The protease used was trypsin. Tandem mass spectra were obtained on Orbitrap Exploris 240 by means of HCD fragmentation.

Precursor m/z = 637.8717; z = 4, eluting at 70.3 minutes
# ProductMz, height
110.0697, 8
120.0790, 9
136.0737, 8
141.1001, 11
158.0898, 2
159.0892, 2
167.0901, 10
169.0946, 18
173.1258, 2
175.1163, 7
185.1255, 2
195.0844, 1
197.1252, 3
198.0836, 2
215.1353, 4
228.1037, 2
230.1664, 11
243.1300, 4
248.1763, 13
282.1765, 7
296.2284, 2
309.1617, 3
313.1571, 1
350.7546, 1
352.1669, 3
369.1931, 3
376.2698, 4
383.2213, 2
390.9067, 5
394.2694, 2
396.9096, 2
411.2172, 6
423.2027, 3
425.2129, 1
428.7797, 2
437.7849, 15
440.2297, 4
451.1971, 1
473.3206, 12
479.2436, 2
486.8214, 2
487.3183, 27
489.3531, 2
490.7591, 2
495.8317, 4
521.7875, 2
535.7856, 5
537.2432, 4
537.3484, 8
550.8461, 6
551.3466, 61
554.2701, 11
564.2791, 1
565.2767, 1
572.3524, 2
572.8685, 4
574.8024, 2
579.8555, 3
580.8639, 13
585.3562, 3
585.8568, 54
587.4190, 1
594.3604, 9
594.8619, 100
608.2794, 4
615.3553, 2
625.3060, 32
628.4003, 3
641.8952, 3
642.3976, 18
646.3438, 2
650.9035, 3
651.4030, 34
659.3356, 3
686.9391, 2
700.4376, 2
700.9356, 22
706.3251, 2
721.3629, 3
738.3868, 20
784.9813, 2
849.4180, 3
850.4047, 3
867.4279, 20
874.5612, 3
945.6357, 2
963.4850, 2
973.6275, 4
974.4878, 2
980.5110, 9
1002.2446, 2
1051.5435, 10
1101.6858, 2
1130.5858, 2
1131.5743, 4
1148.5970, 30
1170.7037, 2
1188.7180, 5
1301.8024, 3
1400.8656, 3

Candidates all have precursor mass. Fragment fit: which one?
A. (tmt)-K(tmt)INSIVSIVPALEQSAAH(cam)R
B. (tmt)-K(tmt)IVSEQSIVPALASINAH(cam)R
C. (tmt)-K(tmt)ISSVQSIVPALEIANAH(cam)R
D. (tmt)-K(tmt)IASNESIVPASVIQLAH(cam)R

C fits best.

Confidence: probable
Peak annotations: 594.8619 b_7²⁺; 551.3466 b_6²⁺; 585.8568 b_7-H2O²⁺; 651.4030 b_8²⁺; 625.3060 y_5; 1148.5970 y_10; 487.3183 b_5²⁺; 700.9356 b_9²⁺; 867.4279 y_7; 738.3868 y_6; 642.3976 b_8-H2O²⁺; 169.0946 int PA; 437.7849 b_4²⁺; 230.1664 whole tag; 554.2701 y_4; 141.1001 int PA-CO; 1051.5435 y_9; 980.5110 y_8; 110.0697 imm H; 282.1765 int PAL; 175.1163 y_1; 411.2172 int PALE; 1188.7180 b_7; 537.2432 y_4-NH3; 1131.5743 y_10-NH3; 215.1353 int LE-CO; 608.2794 y_5-NH3; 973.6275 b_5; 440.2297 y_3; 243.1300 int LE; 1301.8024 b_8; 850.4047 y_7-NH3; 721.3629 y_6-NH3; 369.1931 y_2; 352.1669 y_2-NH3; 1400.8656 b_9; 197.1252 int VP; 849.4180 y_7-H2O; 423.2027 y_3-NH3; 874.5612 b_4; 1101.6858 b_6; 428.7797 b_4-H2O²⁺; 394.2694 b_3²⁺; 574.8024 y_10²⁺; 185.1255 int AL; 945.6357 a_5; 1170.7037 b_7-H2O; 490.7591 y_8²⁺; 963.4850 y_8-NH3; 158.0898 y_1-NH3; 1130.5858 y_10-H2O; 784.9813 b_11²⁺; 313.1571 y_5²⁺; 350.7546 b_2²⁺; 425.2129 y_7-H2O²⁺; 587.4190 b_1; 451.1971 int ANAH(cam)